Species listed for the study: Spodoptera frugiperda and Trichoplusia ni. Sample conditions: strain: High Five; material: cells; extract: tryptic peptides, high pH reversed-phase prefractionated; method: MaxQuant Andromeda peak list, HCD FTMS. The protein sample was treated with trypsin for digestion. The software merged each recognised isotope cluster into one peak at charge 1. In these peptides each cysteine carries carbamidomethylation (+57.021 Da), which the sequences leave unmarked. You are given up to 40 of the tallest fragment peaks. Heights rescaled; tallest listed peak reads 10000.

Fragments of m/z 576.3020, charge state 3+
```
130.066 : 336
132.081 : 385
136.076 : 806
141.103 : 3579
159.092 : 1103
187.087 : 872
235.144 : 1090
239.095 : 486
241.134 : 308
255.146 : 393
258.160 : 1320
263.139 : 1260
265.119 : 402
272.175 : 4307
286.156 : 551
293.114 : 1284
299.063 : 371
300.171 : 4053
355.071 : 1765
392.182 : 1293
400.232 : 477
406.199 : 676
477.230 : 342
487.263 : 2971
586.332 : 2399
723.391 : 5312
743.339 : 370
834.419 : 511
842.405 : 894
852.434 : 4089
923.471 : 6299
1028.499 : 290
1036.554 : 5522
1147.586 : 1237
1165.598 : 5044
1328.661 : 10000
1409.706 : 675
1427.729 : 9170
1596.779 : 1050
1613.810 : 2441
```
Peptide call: IWVYELAEHVSQPR
Posterior probability: 99%
PTMs: none
Precursor error: +0.2 ppm
Explained intensity: 88%
Backbone bonds with an ion: 12 of 13
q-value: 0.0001
Protein match: Cytoplasmic dynein 1 intermediate chain isoform X1 (LOC113501446, A0A7E5WDY2)
Protein positions: 628-641
Protein's organism: Trichoplusia ni
Observed mass: 1725.884 Da
Fragment annotation: y11 1328.661, y12 1427.729, y8 923.471, y9 1036.554, y6 723.391, y10 1165.598, y2 272.175, y7 852.434, b2 300.171, y4 487.263, y13 1613.810, y5 586.332, internal WV-CO 258.160, internal VYE 392.182, internal YE 293.114, internal VY 263.139, y10-H2O 1147.586, W immonium 159.092, internal VY-CO 235.144, y13-NH3 1596.779, Y immonium 136.076, internal YEL 406.199, internal WV 286.156, y7-H2O 834.419, y3 400.232, internal YE-CO 265.119, y2-NH3 255.146